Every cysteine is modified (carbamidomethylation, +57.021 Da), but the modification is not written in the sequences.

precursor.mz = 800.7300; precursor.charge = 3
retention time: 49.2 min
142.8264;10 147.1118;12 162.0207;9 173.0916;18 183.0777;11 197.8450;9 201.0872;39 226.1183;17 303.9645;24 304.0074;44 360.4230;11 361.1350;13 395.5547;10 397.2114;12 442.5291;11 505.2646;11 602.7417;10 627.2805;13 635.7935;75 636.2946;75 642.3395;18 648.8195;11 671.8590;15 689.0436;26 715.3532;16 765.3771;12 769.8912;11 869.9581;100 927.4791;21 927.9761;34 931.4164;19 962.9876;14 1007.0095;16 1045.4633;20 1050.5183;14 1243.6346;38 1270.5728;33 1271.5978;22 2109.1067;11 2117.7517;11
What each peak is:
- 147.1118: y1
- 173.0916: a2
- 183.0777: b2-H2O
- 201.0872: b2
- 361.1350: SSAD internal
- 505.2646: y10(2+)
- 642.3395: y6
- 671.8590: y13(2+)
- 869.9581: y17(2+)
- 927.4791: y18(2+)
- 927.9761: y18(2+) isotope
- 962.9876: y19(2+)
- 1243.6346: y12
Leading candidate: AETSSADPAEVVPHPQAAPPTAEK
Conf.: probable
Mods: none
Chemical formula: C103H162N28O38
Calculated monoisotopic mass: 2399.1605 Da
Backbone bonds with an ion: 9 of 23
Stretches of unproven order: A1-E2, T3-S5, P8-V11, P13-H14, P15-A18, P19-E23

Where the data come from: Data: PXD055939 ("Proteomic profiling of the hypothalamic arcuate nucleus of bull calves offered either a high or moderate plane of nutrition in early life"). Organism of origin: Bos taurus. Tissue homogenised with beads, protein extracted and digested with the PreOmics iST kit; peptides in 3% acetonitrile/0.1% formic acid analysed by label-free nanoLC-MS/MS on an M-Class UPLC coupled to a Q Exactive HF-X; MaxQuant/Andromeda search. Recorded for this sample: material: hypothalamic arcuate nucleus. The digestion used trypsin. Method used for fragmentation: HCD.